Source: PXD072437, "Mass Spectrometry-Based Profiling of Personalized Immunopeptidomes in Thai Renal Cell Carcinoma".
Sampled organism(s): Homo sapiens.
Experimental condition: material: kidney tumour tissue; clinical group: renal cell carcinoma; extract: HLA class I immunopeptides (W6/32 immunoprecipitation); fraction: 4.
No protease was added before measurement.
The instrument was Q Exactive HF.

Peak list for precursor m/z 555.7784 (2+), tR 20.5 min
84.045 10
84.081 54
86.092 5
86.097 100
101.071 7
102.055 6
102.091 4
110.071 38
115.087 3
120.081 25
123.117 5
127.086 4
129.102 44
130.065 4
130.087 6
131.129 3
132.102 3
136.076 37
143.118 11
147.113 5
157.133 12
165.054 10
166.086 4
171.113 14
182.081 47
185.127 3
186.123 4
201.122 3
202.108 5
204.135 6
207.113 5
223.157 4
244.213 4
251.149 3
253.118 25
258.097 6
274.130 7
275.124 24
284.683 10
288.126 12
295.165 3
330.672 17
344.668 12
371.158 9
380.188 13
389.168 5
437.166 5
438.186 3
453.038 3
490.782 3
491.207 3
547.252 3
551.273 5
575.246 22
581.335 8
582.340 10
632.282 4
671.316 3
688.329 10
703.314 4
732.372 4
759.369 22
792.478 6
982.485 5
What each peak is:
86.097: immonium L/I
110.071: immonium H
136.076: immonium Y
143.118: internal AV-CO
157.133: internal IA-CO
171.113: internal AV
182.081: y(1)+
185.127: internal IA
253.118: y(2)+
275.124: b(2)+
288.126: b(4)++
344.668: b(5)++
371.158: b(3)-H2O+
380.188: b(6)++
389.168: b(3)+
438.186: internal HNW
547.252: a(4)+
551.273: internal HNWI
575.246: b(4)+
688.329: b(5)+
759.369: b(6)+
What it could be:
- HHNWIAVAY [99%]
Formula: C53H71N15O12
Precursor error: +1.4 ppm
Matched intensity: 56%
Bonds covered: 7 of 8
Taxon: Homo sapiens
Order taken from the database: none